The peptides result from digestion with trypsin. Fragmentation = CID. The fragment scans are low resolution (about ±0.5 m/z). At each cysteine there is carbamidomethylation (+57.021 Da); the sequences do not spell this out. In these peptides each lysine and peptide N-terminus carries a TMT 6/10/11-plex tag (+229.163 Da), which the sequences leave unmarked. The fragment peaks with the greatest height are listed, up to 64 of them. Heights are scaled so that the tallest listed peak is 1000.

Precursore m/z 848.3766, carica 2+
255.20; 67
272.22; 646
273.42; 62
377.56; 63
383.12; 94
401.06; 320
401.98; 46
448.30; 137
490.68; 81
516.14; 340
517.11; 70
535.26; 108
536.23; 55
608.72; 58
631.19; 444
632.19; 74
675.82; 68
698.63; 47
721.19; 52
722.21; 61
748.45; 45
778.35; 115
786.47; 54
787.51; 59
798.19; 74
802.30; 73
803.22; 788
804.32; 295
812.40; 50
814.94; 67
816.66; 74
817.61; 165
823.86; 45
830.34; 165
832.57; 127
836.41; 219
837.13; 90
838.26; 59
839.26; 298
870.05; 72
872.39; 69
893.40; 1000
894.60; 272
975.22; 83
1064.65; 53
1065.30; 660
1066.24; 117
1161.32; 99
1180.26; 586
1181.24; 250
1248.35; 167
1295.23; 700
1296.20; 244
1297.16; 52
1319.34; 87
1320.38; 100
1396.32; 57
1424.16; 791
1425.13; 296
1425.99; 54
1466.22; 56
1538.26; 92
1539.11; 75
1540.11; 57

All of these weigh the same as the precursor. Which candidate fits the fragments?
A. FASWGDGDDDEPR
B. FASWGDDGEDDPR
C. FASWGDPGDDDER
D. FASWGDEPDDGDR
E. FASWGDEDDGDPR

Choose A, FASWGDGDDDEPR.

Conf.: 99%
Fragment ions:
m/z 255.20: y2-NH3+
m/z 272.22: y2+
m/z 383.12: y3-H2O+
m/z 401.06: y3+
m/z 401.98: y3+ iso1
m/z 448.30: b2+
m/z 516.14: y4+
m/z 535.26: b3+
m/z 631.19: y5+
m/z 632.19: y5+ iso1
m/z 721.19: b4+
m/z 778.35: b5+
m/z 803.22: y7+
m/z 804.32: y7+ iso1
m/z 839.26: precursor-H2O++
m/z 893.40: b6+
m/z 975.22: y9+
m/z 1065.30: b8+
m/z 1066.24: b8+ iso1
m/z 1161.32: y10+
m/z 1180.26: b9+
m/z 1181.24: b9+ iso1
m/z 1248.35: y11+
m/z 1295.23: b10+
m/z 1296.20: b10+ iso1
m/z 1319.34: y12+